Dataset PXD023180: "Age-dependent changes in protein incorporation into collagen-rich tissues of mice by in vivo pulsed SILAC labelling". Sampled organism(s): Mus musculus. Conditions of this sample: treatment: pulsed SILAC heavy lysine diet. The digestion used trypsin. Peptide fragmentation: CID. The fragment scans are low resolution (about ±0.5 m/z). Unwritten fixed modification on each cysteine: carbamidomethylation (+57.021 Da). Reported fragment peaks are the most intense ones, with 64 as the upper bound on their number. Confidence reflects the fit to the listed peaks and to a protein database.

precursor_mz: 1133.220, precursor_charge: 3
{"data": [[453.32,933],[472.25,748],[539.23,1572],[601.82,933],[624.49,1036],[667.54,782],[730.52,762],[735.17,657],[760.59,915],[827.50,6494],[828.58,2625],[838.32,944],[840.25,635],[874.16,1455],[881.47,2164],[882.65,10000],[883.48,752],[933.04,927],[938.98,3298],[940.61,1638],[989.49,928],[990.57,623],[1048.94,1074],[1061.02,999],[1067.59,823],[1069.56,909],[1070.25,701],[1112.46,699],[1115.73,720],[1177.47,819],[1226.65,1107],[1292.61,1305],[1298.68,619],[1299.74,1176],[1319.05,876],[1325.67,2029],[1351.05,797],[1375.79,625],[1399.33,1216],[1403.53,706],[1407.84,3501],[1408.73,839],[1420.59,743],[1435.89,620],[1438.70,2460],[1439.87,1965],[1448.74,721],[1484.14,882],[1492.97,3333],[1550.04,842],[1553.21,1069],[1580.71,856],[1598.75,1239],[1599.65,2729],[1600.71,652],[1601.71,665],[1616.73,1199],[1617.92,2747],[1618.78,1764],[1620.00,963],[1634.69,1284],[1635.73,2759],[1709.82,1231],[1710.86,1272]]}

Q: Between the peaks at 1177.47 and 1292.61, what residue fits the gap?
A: The residue mass of aspartate (D) is 115.03, which matches the gap of 115.14.

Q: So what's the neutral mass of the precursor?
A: 3396.638 Da [(m/z − 1.00728) × 3].

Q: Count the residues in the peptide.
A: Residues: 30.

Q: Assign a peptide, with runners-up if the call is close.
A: EAVNGLNTM[Oxidation]NSDASTLPFNIDNFWENLK[Label:13C(6)]SK[Label:13C(6)] (confidence 0.99)

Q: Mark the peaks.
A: {"882.65": "y14++", "1407.84": "y24++", "1492.97": "y26++", "938.98": "y15++ or y24+++", "1599.65": "y28++", "1325.67": "b24-H2O++", "1292.61": "y10", "1634.69": "b16", "1616.73": "b16-H2O", "1226.65": "y21++", "453.32": "b5-H2O", "989.49": "y16++", "760.59": "y12++", "1550.04": "y27++", "1177.47": "y9", "1351.05": "y23++", "730.52": "y6", "1420.59": "b14", "1403.53": "b14-NH3"}

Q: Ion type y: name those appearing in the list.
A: y6, y9, y10, y12, y14, y16, y21, y23, y24, y26, y27 and y28.

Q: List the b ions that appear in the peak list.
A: b14 and b16.

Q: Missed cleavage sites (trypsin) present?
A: No.

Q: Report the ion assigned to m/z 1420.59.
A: The identity of the m/z 1420.59 peak is b14: the first 14 residues (EAVNGLNTMNSDAS), charge 1+.